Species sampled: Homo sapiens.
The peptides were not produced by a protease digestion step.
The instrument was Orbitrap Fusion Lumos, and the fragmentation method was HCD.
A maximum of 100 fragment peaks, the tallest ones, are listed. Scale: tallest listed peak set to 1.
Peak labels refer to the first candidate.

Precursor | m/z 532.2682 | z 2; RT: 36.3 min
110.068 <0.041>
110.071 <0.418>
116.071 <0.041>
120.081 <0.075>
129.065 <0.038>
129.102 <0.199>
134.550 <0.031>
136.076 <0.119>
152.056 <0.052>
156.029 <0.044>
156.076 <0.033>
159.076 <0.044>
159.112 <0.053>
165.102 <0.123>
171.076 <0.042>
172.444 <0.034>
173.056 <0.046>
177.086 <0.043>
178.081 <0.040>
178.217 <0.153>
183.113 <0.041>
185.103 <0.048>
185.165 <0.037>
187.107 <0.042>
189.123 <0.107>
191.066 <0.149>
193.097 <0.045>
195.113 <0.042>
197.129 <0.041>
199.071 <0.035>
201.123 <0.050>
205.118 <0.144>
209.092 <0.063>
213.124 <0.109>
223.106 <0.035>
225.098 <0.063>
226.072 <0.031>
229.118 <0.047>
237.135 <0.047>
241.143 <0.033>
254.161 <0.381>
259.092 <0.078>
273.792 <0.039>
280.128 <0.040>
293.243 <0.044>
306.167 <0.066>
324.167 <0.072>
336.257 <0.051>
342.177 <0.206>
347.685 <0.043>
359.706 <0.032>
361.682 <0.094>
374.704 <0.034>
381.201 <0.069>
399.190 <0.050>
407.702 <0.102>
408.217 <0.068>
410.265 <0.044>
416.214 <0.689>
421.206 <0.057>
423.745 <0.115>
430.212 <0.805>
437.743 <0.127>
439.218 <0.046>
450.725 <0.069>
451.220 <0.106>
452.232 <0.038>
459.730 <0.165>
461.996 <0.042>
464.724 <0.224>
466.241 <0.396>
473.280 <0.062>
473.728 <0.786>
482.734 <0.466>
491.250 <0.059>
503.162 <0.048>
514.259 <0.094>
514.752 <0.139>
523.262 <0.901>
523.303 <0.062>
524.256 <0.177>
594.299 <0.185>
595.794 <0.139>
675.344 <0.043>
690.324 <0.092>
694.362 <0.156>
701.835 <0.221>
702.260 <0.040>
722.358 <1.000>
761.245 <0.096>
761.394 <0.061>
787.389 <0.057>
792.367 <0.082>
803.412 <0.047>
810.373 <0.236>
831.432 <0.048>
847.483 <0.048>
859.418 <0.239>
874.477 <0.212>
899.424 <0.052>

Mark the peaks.
immonium H 110.071
y2-H2O 187.107
y2 205.118
int. HS 225.098
b2-NH3 237.135
b2 254.161
y3-H2O 324.167
y3 342.177
b6^2 361.682
b7-H2O^2 421.206
b7^2 430.212
b8-H2O^2 464.724
b4 466.241
b8^2 473.728
precursor-H2O^2 523.262
b5 594.299
a6 694.362
b6 722.358
y7-H2O 792.367
y7 810.373
b7 859.418

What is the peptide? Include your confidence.
PRPDQQHSV, 0.99